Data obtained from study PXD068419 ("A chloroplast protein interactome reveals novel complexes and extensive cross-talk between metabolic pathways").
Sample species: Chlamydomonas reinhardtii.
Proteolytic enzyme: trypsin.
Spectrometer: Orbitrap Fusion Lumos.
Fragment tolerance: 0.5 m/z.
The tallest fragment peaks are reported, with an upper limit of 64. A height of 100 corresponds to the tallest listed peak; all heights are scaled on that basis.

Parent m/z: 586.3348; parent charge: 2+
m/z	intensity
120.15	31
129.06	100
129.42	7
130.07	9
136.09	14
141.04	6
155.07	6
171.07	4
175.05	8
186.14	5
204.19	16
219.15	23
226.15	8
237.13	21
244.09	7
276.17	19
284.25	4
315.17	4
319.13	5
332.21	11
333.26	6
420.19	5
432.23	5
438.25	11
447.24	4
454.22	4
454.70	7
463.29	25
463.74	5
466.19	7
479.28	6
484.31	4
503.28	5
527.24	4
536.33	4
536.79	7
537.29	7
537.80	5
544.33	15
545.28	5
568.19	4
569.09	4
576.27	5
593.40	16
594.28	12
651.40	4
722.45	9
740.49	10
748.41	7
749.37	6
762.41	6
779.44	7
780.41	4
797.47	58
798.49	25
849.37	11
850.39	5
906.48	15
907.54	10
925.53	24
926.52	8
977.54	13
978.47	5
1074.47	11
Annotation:
* 204.19 = y2 +GK
* 332.21 = y3 +K
* 479.28 = y4 +F
* 536.33 = y5 +G
* 593.40 = y6 +G
* 740.49 = y7 +F
* 797.47 = y8 +G
* 925.53 = y9 +K
* 463.29 = y9²⁺
* 432.23 = b4
* 129.06 = y1-H2O
* 186.14 = y2-H2O
* 315.17 = y3-NH3
* 576.27 = y6-NH3
* 722.45 = y7-H2O
* 779.44 = y8-H2O
* 219.15 = a2
* 120.15 = imm(F)
* 798.49 = y8 iso1
* 926.52 = y9 iso1
Assignment: VFKGFGGFKGK
Probability correct: 0.99
Not ruled out: none found
Mods: none | Molecular formula: C58H86N14O12 | Calculated mass: 1170.6550 Da | Precursor error: +0.1 ppm | Explained intensity: 54% | Protein match: Small ribosomal subunit protein uS4c (rps4, P48270) | Position in protein: 30-40 | Taxon: Chlamydomonas reinhardtii | Neutral mass: 1170.655 Da